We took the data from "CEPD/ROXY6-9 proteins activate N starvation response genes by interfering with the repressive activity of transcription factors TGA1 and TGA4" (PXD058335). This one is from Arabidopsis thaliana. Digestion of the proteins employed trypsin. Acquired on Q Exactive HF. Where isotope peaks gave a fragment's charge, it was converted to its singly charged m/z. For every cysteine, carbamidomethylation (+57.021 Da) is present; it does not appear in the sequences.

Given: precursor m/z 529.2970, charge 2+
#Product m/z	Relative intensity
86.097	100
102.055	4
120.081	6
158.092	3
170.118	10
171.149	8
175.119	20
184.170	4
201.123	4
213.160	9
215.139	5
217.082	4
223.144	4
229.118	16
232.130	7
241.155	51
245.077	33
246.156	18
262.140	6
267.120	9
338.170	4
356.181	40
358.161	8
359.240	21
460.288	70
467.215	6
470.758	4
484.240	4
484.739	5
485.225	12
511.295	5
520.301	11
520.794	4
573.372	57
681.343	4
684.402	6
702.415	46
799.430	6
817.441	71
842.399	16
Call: [+27.9949]-VLDELTLAR (fairly confident, 85%) or none of these (doubtful, 15%)
Modifications: formylation on the N-terminus; Molecular formula: C46H80N12O16; Precursor error: -2.0 ppm; Share of listed intensity explained: 86%; Bonds covered: 7 of 8; Measured neutral mass: 1056.579 Da
Identified fragments: immonium L/I = 86.097 | y7 = 817.441 | y4 = 460.288 | y5 = 573.372 | b2 = 241.155 | y6 = 702.415 | b3 = 356.181 | int(DE) = 245.077 | y3 = 359.240 | y1 = 175.119 | y2 = 246.156 | int(LD) = 229.118 | b4 = 485.225 | a2 = 213.160 | int(LDE) = 358.161 | b4-H2O = 467.215 | y6-H2O = 684.402 | y7-H2O = 799.430 | int(LT) = 215.139 | b3-H2O = 338.170 | immonium E = 102.055 | int(LD-CO) = 201.123 | b6-H2O = 681.343 | int(DE-CO) = 217.082 | b2-H2O = 223.144 | y1-NH3 = 158.092